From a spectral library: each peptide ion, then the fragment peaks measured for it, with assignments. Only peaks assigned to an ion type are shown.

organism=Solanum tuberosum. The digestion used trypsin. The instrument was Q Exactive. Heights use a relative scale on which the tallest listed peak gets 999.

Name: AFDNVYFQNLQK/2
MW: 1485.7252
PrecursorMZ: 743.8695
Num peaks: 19
120.082 999 imm(F)
129.101 775 y1-H2O
136.077 424 imm(Y)
191.119 630 a2
219.115 349 b2
257.162 114 y2-H2O
258.145 176 y2-NH3
275.168 135 y2
329.148 155 int. DNV
334.141 152 b3
356.195 93 int. QNL
390.177 86 int. FQN
431.165 89 b4-NH3
448.178 102 b4
547.251 104 b5
613.334 95 y5-NH3
630.360 107 y5
777.429 270 y6
940.489 447 y7
Assignment confidence: near certain

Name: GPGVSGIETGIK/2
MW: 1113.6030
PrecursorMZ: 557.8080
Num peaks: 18
127.087 684 a2
129.101 573 y1-H2O
147.112 296 y1
155.083 651 b2
212.104 685 b3
260.194 80 y2
283.177 797 a4
311.170 135 b4
317.216 151 y3
418.266 302 y4
529.303 78 y11^2+
547.310 138 y5
548.802 62 p-H2O^2+
717.412 333 y7
786.443 67 y8-H2O
804.446 999 y8
903.511 116 y9
960.537 313 y10
Assignment confidence: near certain